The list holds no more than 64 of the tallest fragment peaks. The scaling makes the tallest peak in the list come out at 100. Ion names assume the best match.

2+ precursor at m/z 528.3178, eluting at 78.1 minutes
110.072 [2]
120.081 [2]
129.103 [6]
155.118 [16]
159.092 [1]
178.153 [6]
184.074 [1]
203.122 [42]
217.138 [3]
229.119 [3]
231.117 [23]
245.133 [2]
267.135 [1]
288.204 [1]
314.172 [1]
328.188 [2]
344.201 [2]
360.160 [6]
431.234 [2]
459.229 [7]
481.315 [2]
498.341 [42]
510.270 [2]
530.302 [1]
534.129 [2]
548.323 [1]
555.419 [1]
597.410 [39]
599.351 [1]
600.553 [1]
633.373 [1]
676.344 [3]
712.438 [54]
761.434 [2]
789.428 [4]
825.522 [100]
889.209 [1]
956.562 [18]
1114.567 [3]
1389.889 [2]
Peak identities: {"a2": 203.12, "int ML-28": 217.14, "int LD": 229.12, "b2": 231.12, "int ML": 245.13, "y2": 288.20, "int LDV": 328.19, "b3": 344.20, "int MLD": 360.16, "a4": 431.23, "b4": 459.23, "y4-17": 481.32, "y4": 498.34, "y5": 597.41, "y6": 712.44, "y7": 825.52, "y8": 956.56}
Proposed sequence: VMLDVPIRL - 99%
Modifications: none
Chemical formula: C48H86N12O12S
Calculated mass: 1054.6209 Da
Error: +0.2 ppm
Matched intensity: 85%
Cleavages seen: 6 of 8

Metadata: The origin of the sample is Homo sapiens. HLA class I complexes immunoprecipitated with W6/32 antibody, eluted with acetic acid, peptides separated on ProSwift RP-1S into two pooled fractions (even/odd), label-free, Orbitrap Fusion Lumos. Experimental condition: strain: HCT116; material: colon cancer cells. The spectra come from peptides that were not subjected to protease digestion. Data acquired on Orbitrap Fusion Lumos.